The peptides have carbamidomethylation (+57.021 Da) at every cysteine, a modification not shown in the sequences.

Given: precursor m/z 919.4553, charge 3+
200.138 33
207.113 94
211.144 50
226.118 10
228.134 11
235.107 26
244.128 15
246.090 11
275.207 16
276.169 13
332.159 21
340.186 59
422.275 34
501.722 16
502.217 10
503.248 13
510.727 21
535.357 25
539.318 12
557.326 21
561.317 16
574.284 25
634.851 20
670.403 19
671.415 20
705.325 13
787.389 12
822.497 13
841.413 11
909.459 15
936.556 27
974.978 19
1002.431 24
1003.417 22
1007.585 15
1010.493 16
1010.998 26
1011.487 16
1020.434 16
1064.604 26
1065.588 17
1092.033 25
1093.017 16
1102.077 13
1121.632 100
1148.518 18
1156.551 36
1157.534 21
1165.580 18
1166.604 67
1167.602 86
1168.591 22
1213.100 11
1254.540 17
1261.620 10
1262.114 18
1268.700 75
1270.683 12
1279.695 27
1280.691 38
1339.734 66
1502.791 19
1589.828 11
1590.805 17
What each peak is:
* 275.207 = y2
* 422.275 = y3
* 535.357 = y4
* 822.497 = y7
* 936.556 = y8
* 1007.585 = y9
* 1064.604 = y10
* 1121.632 = y11
* 561.317 = y11^2+
* 1268.700 = y12
* 634.851 = y12^2+
* 1339.734 = y13
* 1502.791 = y14
* 1589.828 = y15
* 909.459 = y17^2+
* 974.978 = y18^2+
* 1010.493 = y19^2+
* 1092.033 = y20^2+
* 1156.551 = y21^2+
* 1213.100 = y22^2+
* 1261.620 = y23^2+
* 841.413 = y23^3+
* 235.107 = b2
* 332.159 = b3
* 574.284 = b5
* 1254.540 = b11
* 207.113 = a2
* 211.144 = internal PI
* 246.090 = internal MN
* 276.169 = internal FK
* 340.186 = internal PIE
* 503.248 = internal PIEY
* 705.325 = internal PIEYAM
* 1010.998 = y19^2+ isotope
* 1262.114 = y23^2+ isotope
Candidate sequences:
1) SFPIEYAMNNSYAFGGANSSIIFKK 99%
Mods: none; Elemental formula: C127H186N30O37S; Calculated monoisotopic mass: 2755.3316 Da; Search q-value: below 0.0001

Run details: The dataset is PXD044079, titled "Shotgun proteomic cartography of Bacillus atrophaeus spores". Sample: Bacillus atrophaeus ATCC 9372. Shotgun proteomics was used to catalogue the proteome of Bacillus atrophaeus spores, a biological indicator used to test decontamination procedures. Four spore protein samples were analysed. Protease for the digest: trypsin. Recorded on Q Exactive HF.